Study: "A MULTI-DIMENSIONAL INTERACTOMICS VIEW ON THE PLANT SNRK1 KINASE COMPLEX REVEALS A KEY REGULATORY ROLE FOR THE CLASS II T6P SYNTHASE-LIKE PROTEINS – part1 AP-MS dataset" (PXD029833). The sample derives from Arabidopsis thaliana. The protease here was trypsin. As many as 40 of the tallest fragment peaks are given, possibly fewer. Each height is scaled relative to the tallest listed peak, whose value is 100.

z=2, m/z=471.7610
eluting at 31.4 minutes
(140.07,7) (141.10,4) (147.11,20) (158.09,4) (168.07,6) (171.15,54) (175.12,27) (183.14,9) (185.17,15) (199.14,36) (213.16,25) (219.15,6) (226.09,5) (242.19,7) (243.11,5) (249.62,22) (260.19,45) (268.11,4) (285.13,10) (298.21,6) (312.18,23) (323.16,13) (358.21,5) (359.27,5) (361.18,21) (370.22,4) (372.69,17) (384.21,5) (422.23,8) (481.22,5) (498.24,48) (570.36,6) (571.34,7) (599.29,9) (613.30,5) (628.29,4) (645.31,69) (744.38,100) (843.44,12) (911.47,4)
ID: VVVFHGER (very high)
Precursor error: -0.9 ppm | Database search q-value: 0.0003 | Measured neutral mass: 941.507 Da | Order taken from the database: G6-E7
Fragment assignments: 158.09 is y1-NH3, 171.15 is a2, 175.12 is y1, 199.14 is b2, 249.62 is y4²⁺, 285.13 is internal FH, 298.21 is b3, 323.16 is y5²⁺, 361.18 is y3, 372.69 is y6²⁺, 422.23 is y7²⁺, 498.24 is y4, 645.31 is y5, 744.38 is y6, 843.44 is y7